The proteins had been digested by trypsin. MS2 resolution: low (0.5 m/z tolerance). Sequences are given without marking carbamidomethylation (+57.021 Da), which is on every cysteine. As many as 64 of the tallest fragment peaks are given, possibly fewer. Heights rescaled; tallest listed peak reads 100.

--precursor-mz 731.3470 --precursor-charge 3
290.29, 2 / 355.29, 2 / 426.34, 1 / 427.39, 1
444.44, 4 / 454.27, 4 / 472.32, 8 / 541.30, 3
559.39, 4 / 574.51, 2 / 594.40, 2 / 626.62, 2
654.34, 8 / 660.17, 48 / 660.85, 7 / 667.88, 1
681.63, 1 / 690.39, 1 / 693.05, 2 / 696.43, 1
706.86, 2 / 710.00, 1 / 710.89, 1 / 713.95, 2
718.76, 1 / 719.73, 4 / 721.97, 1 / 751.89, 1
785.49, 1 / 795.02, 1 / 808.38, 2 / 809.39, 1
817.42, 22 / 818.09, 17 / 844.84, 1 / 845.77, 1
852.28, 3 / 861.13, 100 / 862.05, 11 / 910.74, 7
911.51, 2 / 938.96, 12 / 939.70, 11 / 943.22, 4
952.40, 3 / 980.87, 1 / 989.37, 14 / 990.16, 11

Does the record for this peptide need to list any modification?
Yes; oxidation on M10.

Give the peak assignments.
y14²⁺ 817.42
y15²⁺ +S 861.13
y16²⁺ +V 910.74
y17²⁺ +G 938.96
y18²⁺ +T 989.37
y18³⁺ 660.17
b5 472.32
b6 +S 559.39
b18²⁺ 952.40
y18-H2O³⁺ 654.34
b5-H2O 454.27
b6-H2O 541.30
b18-H2O²⁺ 943.22
a5 444.44

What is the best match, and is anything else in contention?
DVTGVSPTTM(ox)RPPFGDIDDR
Match confidence: 99%

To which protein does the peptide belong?
chitin deacetylase (M408DRAFT_16846, A0A0C3B5V2), residues 194 to 213.

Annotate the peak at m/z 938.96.
The ion at m/z 938.96 is y17²⁺, corresponding to the last 17 residues (GVSPTTMRPPFGDIDDR), charge 2+.

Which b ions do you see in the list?
b5, b6 and b18.

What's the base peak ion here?
Ion: y15²⁺. m/z: 861.13. Corresponds to the last 15 residues (SPTTMRPPFGDIDDR), charge 2+.